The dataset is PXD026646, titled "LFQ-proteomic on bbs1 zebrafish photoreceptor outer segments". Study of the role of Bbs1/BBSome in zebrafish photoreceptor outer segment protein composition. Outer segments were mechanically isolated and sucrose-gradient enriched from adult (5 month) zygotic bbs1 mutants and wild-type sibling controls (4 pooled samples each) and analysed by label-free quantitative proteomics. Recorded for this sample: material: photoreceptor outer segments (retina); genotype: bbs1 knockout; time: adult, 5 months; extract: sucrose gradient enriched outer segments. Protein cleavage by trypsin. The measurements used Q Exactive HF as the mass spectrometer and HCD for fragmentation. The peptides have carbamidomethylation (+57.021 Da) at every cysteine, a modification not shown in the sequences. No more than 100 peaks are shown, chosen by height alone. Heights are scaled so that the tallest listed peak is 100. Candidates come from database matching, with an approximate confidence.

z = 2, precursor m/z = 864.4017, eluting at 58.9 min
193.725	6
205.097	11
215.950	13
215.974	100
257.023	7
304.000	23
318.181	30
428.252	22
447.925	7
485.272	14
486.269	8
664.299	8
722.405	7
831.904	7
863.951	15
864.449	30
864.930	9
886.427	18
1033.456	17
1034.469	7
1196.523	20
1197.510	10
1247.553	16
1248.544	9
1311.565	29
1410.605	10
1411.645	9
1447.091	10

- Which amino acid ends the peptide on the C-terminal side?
  Lysine, i.e. K.

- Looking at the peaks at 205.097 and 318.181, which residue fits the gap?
  The residue mass of leucine or isoleucine (L/I) is 113.084, which matches the gap of 113.084.

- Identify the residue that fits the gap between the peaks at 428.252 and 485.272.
  Delta = 57.020; match: glycine (G) (residue mass 57.021).

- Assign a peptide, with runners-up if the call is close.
  FGIVDYM[Oxidation]SDQAGPPSK
ID confidence: confident, 99%
Close rivals: none

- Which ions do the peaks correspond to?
  205.10 [b2]; 318.18 [b3]; 428.25 [y4]; 485.27 [y5]; 886.43 [y9]; 1033.46 [y10]; 1196.52 [y11]; 1247.55 [y12-64]; 1311.57 [y12]; 1410.61 [y13]

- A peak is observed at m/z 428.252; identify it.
  You are looking at y4 at m/z 428.252, which corresponds to the last 4 residues (PPSK), charge 1+.